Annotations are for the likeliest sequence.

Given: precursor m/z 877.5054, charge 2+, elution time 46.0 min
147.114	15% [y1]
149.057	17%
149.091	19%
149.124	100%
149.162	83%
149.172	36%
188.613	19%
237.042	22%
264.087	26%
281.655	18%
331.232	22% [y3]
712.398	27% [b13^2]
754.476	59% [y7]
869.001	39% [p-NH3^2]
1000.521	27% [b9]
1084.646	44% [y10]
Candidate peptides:
* ELGEKLSKDPNIVIAK	probable, 90%
PTMs: none
Elemental formula: C78H136N20O25
Precursor error: -1.3 ppm
Bonds covered: 4 of 15
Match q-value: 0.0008
Protein match: Protein disulfide-isomerase A3 (PDIA3, P30101)
Position in protein: 418-433
Precursor neutral mass: 1752.996 Da

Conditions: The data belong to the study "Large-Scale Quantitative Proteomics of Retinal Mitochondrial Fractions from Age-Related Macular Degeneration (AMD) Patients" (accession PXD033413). organism=Homo sapiens. Sample conditions: material: retinal pigment epithelium, organelle-enriched fraction; clinical group: no AMD (Minnesota Grading System stage 1). Enzymatic digestion was performed using trypsin. Instrument: Orbitrap Fusion Lumos.